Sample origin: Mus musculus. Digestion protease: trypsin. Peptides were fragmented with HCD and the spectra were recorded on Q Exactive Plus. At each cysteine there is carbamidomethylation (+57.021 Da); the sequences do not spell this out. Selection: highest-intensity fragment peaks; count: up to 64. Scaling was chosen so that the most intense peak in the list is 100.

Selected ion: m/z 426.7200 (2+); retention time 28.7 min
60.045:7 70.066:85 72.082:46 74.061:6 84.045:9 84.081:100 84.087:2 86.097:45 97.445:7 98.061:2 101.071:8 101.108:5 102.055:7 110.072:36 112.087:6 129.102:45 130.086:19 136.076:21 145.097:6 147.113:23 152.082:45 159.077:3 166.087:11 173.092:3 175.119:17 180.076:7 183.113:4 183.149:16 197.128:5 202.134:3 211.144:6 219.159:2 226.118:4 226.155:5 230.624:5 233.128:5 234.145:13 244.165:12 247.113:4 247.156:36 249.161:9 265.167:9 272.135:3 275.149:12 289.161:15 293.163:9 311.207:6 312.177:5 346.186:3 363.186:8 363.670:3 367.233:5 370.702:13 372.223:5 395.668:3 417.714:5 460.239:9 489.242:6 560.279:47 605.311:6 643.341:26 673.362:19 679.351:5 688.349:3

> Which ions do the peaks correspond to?
- 175.119: y1 +R
- 289.161: y2 +N
- 489.242: y4 +AE
- 560.279: y5 +A
- 673.362: y6 +L
- 180.076: b1 +(ac)-H
- 293.163: b2 +L
- 272.135: y2-17
- 275.149: b2-18
- 346.186: b3-18
- 152.082: a1
- 265.167: a2
- 417.714: precursor-18(2+)
- 84.045: immonium E-18
- 86.097: immonium L/I
- 102.055: immonium E
- 110.072: immonium H
- 112.087: immonium R-17

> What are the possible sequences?
(ac)-HLAAENR
Confidence: 85%
Alternatives: none

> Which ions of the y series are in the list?
y1, y2, y4, y5 and y6.

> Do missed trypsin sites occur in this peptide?
Missed cleavages: none.